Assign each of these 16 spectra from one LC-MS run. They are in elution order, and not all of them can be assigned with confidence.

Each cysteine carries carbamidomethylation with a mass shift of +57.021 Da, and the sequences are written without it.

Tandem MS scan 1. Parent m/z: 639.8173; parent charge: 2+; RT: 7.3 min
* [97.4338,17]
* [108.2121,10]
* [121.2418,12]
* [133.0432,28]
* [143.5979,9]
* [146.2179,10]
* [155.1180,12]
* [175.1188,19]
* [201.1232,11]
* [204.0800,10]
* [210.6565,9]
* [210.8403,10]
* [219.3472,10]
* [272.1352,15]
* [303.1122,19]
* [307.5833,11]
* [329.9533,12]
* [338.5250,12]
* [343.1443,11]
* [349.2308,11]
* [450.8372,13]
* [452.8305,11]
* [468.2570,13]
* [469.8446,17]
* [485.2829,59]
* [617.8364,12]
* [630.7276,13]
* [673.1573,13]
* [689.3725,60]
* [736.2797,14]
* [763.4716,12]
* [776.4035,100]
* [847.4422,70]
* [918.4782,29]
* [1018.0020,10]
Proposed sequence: none found

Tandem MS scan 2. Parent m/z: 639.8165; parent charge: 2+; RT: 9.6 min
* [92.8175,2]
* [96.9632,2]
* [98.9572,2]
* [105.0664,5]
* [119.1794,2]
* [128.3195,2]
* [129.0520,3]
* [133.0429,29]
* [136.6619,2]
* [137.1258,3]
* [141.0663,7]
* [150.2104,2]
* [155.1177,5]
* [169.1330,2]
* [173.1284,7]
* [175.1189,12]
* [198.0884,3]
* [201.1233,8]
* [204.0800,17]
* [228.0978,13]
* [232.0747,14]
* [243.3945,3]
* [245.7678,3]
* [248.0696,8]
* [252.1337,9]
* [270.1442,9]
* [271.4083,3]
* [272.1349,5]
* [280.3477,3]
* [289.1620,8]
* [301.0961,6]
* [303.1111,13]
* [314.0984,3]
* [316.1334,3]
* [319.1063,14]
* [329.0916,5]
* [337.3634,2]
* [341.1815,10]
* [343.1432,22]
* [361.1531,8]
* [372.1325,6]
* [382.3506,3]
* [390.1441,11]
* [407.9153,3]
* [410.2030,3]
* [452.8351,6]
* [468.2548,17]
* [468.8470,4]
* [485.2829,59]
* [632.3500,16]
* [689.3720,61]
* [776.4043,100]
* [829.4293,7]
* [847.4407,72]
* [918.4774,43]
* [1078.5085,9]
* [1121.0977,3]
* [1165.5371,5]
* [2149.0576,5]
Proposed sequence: unidentified

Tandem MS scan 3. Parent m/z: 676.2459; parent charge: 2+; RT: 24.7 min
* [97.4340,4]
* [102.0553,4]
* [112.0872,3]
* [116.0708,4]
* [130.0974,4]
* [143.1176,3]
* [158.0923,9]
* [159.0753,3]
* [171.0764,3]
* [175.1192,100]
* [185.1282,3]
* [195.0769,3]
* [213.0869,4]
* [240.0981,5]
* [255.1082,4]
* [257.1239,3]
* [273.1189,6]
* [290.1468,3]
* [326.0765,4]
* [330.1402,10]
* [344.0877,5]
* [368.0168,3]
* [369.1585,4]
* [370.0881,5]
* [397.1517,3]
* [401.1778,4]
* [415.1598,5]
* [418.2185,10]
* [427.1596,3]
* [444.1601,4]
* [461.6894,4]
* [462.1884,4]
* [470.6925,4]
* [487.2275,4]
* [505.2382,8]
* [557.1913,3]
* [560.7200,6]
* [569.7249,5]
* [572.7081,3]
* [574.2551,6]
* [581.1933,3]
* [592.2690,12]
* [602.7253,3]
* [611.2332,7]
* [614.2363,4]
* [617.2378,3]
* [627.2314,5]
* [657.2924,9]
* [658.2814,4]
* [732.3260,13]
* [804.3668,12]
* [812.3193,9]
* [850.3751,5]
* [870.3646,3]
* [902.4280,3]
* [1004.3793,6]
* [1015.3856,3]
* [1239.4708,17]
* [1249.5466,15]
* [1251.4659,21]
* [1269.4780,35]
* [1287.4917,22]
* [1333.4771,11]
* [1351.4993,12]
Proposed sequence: unknown

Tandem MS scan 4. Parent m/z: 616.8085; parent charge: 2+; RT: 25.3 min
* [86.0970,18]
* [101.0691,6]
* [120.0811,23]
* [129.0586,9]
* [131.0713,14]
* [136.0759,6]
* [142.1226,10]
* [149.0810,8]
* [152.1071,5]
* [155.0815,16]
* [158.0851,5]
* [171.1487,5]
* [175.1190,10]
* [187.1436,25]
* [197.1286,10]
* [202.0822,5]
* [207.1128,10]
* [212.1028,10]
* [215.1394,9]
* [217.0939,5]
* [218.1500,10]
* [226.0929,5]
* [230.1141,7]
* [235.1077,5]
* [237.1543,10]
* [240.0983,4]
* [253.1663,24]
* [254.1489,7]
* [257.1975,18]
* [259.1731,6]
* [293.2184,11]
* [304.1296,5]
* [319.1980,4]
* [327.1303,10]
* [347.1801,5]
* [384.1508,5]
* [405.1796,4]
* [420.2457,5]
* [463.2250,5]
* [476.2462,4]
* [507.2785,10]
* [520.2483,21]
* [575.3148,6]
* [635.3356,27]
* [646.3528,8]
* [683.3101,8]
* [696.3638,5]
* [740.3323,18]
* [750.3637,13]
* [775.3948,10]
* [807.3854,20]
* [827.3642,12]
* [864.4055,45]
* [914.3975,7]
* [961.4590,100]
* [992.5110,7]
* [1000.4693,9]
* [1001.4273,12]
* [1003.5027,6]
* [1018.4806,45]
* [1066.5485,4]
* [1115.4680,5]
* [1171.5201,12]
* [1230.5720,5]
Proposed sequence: TQVEETEQLR
Chance of being right: 0.60
Lower-ranked matches: something else (0.40)
Peaks accounted for: 175.1190 = y1, 646.3528 = y5, 775.3948 = y6, 1003.5027 = y8, 230.1141 = b2, 212.1028 = b2-H2O, 86.0970 = immonium L/I

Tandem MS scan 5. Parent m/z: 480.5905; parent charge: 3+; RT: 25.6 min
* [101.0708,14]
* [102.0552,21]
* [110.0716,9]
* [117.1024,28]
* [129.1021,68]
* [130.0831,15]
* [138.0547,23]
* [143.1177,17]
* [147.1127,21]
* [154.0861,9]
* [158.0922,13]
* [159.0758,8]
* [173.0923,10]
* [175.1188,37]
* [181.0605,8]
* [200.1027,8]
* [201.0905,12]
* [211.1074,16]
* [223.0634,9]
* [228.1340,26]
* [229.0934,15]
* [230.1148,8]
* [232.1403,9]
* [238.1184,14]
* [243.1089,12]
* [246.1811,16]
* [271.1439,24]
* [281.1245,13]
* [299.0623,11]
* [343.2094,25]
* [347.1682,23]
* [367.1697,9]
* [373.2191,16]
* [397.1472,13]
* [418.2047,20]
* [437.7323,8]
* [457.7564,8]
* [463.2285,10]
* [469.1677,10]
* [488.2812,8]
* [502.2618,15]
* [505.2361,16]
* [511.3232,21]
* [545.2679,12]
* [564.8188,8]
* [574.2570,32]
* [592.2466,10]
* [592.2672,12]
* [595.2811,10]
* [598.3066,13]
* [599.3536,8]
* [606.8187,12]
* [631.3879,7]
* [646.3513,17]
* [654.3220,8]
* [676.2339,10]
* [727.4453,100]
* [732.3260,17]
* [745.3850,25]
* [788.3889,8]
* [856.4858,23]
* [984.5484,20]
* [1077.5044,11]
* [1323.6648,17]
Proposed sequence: VQNNGAEPVREVK
Chance of being right: 0.95
Elemental formula: C60H102N20O21; Cleavages seen: 6 of 12
Peaks accounted for: 147.1127 = y1, 246.1811 = y2, 727.4453 = y6, 856.4858 = y7, 984.5484 = y9, 606.8187 = y11(2+), 228.1340 = b2, 129.1021 = y1-H2O, 598.3066 = y11-NH3(2+), 1323.6648 = y12-NH3, 211.1074 = b2-NH3, 243.1089 = NGA internal, 101.0708 = immonium Q, 102.0552 = immonium E

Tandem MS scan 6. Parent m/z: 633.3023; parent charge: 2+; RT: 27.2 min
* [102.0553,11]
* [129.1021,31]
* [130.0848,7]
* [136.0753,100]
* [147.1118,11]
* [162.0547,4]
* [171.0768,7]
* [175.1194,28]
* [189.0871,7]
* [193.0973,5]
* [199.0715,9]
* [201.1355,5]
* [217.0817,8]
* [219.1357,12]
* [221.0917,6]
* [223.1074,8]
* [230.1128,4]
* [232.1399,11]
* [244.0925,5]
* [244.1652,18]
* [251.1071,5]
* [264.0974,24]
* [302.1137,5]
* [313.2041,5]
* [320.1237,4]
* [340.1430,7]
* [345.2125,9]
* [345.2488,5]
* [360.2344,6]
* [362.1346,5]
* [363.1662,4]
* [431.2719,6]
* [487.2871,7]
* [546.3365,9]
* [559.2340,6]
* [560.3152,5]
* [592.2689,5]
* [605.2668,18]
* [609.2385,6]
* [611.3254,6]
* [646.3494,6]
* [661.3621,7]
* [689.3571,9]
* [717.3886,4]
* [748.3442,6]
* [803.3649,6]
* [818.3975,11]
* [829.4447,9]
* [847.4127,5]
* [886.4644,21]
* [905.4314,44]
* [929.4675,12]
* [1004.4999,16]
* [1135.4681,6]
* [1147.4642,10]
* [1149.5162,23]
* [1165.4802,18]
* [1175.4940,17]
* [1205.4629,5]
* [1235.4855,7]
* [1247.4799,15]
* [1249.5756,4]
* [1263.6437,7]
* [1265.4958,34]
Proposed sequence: ESYGGGEVAATPK
Chance of being right: 0.95
Elemental formula: C54H84N14O21; Cleavages seen: 7 of 12
Peaks accounted for: 147.1118 = y1, 244.1652 = y2, 345.2125 = y3, 487.2871 = y5, 829.4447 = y9, 886.4644 = y10, 217.0817 = b2, 129.1021 = y1-H2O, 130.0848 = y1-NH3, 199.0715 = b2-H2O, 362.1346 = b3-H2O, 102.0553 = a1, 189.0871 = a2, 244.0925 = GGE internal, 136.0753 = immonium Y

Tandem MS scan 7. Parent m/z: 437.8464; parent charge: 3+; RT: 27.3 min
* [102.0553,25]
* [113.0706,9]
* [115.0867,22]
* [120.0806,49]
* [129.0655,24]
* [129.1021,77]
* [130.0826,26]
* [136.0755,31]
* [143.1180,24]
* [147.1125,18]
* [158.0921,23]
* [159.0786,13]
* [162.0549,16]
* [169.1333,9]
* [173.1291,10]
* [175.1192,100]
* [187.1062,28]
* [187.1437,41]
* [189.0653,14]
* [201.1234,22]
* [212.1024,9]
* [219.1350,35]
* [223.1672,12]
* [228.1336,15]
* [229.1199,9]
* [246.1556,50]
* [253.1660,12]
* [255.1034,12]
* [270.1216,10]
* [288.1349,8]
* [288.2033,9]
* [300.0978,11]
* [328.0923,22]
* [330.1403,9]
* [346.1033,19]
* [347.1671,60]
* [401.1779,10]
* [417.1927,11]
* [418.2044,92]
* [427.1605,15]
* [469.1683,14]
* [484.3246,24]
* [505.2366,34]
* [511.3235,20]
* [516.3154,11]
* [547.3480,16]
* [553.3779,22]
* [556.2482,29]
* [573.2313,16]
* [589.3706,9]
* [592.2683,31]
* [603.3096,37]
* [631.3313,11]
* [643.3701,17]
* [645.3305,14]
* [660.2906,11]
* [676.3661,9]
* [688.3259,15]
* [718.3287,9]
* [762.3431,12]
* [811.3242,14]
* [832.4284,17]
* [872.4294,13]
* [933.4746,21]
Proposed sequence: unassigned

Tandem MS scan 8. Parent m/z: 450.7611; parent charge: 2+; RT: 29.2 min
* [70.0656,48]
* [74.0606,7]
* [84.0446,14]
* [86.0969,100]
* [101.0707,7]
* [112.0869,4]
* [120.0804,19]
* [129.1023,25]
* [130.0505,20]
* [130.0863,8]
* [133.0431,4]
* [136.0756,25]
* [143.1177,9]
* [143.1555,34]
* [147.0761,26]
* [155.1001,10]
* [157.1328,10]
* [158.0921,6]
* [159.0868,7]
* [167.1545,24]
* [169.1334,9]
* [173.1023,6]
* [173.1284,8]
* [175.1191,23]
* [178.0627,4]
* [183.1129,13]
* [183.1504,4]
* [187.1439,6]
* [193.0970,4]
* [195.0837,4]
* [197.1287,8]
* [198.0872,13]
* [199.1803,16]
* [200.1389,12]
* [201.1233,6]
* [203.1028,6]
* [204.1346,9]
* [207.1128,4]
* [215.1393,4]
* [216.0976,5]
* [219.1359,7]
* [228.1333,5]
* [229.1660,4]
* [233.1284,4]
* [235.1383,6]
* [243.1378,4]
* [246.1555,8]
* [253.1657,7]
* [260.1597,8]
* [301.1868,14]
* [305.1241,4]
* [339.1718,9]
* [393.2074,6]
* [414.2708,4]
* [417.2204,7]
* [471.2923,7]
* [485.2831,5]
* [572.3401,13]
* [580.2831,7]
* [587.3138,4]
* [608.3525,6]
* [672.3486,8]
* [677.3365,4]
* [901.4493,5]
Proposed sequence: no reliable match

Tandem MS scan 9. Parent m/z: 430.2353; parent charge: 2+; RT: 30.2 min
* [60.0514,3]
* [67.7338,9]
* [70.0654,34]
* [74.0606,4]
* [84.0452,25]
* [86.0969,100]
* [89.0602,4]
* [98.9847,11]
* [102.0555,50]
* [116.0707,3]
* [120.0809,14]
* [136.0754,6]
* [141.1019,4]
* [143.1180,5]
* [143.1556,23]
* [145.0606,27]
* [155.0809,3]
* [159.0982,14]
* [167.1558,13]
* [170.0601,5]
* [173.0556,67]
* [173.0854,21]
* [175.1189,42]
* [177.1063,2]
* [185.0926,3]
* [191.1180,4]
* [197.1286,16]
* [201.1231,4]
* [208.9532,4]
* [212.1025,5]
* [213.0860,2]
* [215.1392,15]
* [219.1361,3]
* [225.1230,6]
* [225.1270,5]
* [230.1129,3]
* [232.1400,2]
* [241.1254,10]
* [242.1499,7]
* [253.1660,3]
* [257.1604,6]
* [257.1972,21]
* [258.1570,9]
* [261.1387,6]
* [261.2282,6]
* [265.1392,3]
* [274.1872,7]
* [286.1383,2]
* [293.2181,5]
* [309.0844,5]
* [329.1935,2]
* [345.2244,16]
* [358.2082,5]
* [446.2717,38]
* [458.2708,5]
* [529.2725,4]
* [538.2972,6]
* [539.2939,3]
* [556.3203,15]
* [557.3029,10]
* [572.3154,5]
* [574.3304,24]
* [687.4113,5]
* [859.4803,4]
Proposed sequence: unassigned

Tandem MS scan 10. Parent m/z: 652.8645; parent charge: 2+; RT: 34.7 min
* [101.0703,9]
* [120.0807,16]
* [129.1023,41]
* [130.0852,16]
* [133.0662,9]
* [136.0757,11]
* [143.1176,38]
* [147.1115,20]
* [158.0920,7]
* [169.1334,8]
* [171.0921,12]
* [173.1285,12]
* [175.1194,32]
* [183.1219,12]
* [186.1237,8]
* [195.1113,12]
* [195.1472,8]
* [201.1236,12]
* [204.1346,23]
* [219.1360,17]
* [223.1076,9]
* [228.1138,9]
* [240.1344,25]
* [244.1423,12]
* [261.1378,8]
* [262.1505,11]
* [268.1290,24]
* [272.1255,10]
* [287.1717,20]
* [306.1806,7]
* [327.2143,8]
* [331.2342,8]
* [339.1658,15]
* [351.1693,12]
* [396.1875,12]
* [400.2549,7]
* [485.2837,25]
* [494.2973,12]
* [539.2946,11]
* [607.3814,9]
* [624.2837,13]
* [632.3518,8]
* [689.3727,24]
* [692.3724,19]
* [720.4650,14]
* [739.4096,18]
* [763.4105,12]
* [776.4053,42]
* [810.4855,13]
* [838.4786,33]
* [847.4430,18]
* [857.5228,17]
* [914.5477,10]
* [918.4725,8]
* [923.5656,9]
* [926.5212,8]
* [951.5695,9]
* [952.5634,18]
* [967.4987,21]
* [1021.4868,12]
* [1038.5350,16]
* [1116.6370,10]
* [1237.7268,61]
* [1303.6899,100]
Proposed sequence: no peptide assigned
Some peaks fit a peptide that may have been co-isolated: GLRPDSIVLM[Oxidation]GK, charge 2, m/z 651.37; its peaks: 147.1115 = y1, 204.1346 = y2, 327.2143 = b3, 351.1693 = y3, 539.2946 = b5, 739.4096 = b7, 838.4786 = b8

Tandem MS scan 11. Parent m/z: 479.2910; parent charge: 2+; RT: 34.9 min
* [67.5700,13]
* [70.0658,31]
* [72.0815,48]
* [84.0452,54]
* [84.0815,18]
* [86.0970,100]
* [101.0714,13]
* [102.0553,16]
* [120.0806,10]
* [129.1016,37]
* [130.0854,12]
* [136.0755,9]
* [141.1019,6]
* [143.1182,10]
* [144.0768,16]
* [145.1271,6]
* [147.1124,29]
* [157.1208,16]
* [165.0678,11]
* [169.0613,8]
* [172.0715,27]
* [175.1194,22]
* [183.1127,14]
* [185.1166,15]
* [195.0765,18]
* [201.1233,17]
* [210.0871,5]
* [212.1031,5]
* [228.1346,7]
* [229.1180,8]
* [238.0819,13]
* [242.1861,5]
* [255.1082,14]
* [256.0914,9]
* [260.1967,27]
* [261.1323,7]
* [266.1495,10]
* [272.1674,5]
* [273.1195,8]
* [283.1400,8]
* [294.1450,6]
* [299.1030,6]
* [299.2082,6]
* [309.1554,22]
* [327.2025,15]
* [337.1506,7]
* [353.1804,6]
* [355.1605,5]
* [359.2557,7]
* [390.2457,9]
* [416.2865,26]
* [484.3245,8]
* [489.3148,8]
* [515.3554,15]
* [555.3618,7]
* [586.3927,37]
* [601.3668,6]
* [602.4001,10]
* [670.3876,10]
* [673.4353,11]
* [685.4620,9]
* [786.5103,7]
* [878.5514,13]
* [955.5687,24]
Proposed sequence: none found

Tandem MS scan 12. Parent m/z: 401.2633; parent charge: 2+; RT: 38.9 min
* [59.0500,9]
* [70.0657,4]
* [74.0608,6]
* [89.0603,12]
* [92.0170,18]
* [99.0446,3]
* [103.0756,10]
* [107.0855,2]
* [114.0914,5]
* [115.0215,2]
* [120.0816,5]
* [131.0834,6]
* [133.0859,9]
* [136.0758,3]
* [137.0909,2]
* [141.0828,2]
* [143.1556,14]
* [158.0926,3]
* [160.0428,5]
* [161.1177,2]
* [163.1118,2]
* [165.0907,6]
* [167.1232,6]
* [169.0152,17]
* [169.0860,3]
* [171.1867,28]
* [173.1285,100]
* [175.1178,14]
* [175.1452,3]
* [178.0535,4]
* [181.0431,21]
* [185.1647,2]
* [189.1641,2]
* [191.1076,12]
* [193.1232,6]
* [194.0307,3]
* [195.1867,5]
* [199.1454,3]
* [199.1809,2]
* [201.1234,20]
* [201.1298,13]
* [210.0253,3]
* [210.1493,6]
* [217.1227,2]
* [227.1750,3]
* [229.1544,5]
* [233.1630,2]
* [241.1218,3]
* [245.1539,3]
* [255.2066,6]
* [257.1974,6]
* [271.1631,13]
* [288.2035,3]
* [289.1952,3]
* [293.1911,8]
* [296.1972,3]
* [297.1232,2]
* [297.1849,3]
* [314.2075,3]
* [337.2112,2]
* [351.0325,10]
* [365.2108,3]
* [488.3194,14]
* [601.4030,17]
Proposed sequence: unknown

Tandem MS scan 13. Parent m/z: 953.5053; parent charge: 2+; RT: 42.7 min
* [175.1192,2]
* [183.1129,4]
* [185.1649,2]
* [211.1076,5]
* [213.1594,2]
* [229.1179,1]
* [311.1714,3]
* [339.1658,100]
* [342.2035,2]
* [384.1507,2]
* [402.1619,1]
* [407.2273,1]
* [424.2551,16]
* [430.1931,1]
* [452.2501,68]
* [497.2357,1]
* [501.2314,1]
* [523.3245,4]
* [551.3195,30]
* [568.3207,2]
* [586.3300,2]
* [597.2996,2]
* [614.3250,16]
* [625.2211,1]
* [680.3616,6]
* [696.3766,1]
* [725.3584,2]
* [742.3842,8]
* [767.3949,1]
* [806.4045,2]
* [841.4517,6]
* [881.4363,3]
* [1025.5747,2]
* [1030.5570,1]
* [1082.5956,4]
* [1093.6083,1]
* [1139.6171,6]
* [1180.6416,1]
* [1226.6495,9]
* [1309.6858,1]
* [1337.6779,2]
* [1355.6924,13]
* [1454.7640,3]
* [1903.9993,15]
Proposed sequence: unidentified

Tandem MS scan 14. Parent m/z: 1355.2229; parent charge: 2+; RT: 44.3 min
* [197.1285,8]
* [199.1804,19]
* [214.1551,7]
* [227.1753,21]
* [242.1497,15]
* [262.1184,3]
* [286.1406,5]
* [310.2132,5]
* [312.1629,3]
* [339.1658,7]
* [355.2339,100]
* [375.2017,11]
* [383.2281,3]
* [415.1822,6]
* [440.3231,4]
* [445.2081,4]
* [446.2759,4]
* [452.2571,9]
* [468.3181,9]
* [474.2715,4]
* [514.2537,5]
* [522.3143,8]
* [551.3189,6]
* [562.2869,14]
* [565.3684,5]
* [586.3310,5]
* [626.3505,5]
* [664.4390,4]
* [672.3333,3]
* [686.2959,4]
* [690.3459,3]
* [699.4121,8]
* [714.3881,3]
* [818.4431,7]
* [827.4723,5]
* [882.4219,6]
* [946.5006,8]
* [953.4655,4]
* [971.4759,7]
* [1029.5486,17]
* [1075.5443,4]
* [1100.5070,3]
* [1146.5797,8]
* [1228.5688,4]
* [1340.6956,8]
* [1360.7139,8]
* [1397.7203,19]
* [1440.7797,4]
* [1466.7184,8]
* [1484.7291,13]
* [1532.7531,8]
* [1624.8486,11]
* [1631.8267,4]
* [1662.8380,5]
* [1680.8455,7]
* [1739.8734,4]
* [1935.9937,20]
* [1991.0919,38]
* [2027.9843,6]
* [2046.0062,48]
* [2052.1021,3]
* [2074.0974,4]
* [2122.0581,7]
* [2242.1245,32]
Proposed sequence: not identified

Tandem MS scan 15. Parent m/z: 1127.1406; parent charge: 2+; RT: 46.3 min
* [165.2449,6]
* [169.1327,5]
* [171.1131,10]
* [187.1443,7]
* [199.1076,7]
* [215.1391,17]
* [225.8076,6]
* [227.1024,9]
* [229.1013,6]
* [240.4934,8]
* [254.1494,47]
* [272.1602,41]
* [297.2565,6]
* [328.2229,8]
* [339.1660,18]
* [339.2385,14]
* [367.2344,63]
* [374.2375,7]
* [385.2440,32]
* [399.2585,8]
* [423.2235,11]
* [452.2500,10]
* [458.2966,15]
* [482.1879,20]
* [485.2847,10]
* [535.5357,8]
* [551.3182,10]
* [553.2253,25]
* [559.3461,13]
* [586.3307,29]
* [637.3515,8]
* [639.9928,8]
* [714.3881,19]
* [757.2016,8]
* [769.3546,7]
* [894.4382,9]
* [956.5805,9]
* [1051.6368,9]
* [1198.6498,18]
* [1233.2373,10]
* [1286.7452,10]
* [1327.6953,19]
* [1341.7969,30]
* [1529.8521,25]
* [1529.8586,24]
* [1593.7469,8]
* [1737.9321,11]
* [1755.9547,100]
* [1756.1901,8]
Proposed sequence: AVTLIPEPFSIENGLLTPTLK
Chance of being right: 0.90
Elemental formula: C105H173N23O31; Cleavages seen: 8 of 20
Peaks accounted for: 458.2966 = y4, 559.3461 = y5, 956.5805 = y9, 1529.8586 = y14, 1755.9547 = y16, 171.1131 = b2, 272.1602 = b3, 385.2440 = b4, 1737.9321 = y16-H2O, 254.1494 = b3-H2O, 367.2344 = b4-H2O, 187.1443 = TL-CO internal, 199.1076 = TP internal, 215.1391 = TL internal, 227.1024 = PE internal, 328.2229 = TLI internal

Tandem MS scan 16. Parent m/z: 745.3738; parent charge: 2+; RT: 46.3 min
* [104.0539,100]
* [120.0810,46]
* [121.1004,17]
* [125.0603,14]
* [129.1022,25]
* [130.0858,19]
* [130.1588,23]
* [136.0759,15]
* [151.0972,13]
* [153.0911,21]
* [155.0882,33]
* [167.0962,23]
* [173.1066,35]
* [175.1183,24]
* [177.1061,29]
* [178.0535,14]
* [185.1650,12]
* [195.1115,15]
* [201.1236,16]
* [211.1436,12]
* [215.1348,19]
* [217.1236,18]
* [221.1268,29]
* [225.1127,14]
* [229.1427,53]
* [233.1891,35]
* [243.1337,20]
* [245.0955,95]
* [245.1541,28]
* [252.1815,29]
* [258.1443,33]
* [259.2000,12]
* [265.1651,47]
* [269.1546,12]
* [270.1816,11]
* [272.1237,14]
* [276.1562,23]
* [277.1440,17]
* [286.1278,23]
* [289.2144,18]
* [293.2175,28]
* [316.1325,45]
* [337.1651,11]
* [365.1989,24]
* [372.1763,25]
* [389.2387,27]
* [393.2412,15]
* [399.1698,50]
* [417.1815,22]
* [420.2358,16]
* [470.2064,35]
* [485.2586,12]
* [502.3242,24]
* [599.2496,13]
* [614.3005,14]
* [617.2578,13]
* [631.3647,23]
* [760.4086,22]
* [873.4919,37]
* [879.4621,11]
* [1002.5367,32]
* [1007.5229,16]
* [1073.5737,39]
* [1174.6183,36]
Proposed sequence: no confident match

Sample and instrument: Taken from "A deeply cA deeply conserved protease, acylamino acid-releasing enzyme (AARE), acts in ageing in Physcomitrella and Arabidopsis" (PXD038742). Recorded for this sample: organism: Physcomitrella patens. Peptides were generated by digestion with trypsin. Analysis was carried out on Q Exactive.